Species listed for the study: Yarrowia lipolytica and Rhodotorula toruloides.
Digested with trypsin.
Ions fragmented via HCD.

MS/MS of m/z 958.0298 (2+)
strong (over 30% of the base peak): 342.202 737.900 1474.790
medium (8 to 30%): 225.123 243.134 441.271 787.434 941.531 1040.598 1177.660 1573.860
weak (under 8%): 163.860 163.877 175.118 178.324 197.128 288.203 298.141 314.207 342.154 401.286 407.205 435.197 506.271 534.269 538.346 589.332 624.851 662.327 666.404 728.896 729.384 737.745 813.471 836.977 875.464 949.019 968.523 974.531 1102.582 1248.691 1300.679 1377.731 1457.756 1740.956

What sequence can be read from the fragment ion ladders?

Precursor m/z 958.0298 at 2+ works out to 1914.045 Da neutral mass.

y ions, from the C-terminus, starting at water plus a proton (19.018):
y1 175.118: +156.100 = R
y2 288.203: +113.085 = L/I
y3 401.286: +113.083 = L/I
y4 538.346: +137.060 = H
y5 666.404: +128.058 = Q
y6 813.471: +147.067 = F
y7 941.531: +128.060 = Q
y8 1040.598: +99.067 = V
y9 1177.660: +137.062 = H
y10 1248.691: +71.031 = A
y12 1474.790: +226.099 = possibly E + P
y13 1573.860: +99.070 = V
From the final y ion to the full peptide (MH+): 341.19 = a stretch that the mass alone does not identify

Start at 1.007 (a proton) and follow the b series from the N-terminus:
b2 243.134: +242.127 = possibly E + L/I, or K + N
b3 342.202: +99.068 = V
b4 441.271: +99.069 = V
b? 875.464: +434.193 = a stretch that the mass alone does not identify
b? 974.531: +99.067 = V
b? 1102.582: +128.051 = Q
b? 1740.956: +638.374 = a stretch that the mass alone does not identify
Last b -> MH+ - H2O (whole peptide): 156.09 = R

Together the steps give [242.127 Da]VV[226.099 Da]AHVQFQHLLR, with each open stretch written as its mass. L stands for leucine or isoleucine, which have the same mass.

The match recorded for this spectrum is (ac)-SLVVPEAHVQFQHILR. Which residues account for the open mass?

242.127: (ac)-SL, 242.127 by calculation
226.099: PE, 226.095 by calculation
Calculated mass 1914.048 Da; observed 1914.045 Da.

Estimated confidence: 0.99
Annotation: 175.118 -> y1+, 197.128 -> internal VP, 225.123 -> b2-H2O+, 243.134 -> b2+, 288.203 -> y2+, 298.141 -> internal PEA, 314.207 -> a3+, 342.202 -> b3+, 401.286 -> y3+, 435.197 -> internal PEAH, 441.271 -> b4+, 534.269 -> internal PEAHV, 538.346 -> y4+, 589.332 -> y9++, 624.851 -> y10++, 662.327 -> internal PEAHVQ, 666.404 -> y5+, 728.896 -> y12-H2O++, 729.384 -> y12-NH3++, 737.900 -> y12++, 787.434 -> y13++, 813.471 -> y6+, 875.464 -> b8+, 941.531 -> y7+, 949.019 -> p-H2O++, 974.531 -> b9+, 1040.598 -> y8+, 1102.582 -> b10+, 1177.660 -> y9+, 1248.691 -> y10+, 1457.756 -> y12-NH3+, 1474.790 -> y12+, 1573.860 -> y13+, 1740.956 -> b15+